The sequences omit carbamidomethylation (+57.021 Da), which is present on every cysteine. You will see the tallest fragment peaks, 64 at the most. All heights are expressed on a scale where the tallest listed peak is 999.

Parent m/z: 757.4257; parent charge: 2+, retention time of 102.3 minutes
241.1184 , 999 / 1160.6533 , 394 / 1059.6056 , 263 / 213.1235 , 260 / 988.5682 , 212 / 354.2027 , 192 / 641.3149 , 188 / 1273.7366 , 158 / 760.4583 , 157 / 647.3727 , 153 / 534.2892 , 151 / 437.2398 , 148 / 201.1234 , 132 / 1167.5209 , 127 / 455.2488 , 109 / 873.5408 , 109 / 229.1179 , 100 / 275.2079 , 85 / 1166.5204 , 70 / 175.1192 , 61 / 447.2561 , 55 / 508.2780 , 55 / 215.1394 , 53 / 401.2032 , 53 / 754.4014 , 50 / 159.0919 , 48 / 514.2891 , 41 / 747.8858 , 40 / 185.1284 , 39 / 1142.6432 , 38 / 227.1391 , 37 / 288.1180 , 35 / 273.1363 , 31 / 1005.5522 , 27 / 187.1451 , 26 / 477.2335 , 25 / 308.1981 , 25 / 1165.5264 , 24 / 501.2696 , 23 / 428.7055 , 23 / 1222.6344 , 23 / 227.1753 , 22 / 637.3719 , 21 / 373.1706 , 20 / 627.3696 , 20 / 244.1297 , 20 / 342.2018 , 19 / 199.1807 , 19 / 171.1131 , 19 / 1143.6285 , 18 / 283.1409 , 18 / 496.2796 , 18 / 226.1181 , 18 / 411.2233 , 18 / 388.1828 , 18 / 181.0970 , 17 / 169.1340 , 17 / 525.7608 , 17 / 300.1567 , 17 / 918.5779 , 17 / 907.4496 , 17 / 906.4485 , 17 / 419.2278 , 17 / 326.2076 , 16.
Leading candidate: (+26.02)-VDITADIILSGDKK
Est. probability: 0.90
Theoretical neutral mass: 1512.8399 Da | Mass error: -2.0 ppm | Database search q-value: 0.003 | Neutral mass: 1512.837 Da
Peak assignments:
internal IT-CO 187.1451
internal II-CO 199.1807
internal LS 201.1234
a2 213.1235
internal IT 215.1394
internal II 227.1753
internal DI 229.1179
b2 241.1184
internal DK 244.1297
y2 275.2079
internal TAD 288.1180
internal ADI 300.1567
a3 326.2076
internal DII 342.2018
b3 354.2027
internal LSGD 373.1706
internal SGDK 388.1828
internal DITA 401.2032
b4-H2O 437.2398
y4 447.2561
b4 455.2488
b5-H2O 508.2780
y5 534.2892
y12++ 637.3719
b6 641.3149
y6 647.3727
b7 754.4014
y7 760.4583
y8 873.5408
y9 988.5682
y10 1059.6056
y11-H2O 1142.6432
y11-NH3 1143.6285
y11 1160.6533
y12 1273.7366

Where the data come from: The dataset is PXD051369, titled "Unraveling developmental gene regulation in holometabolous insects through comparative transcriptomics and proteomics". organism=Bombyx mori. The proteins had been digested by trypsin. Instrument used: Orbitrap Exploris 480. Fragmentation used: HCD.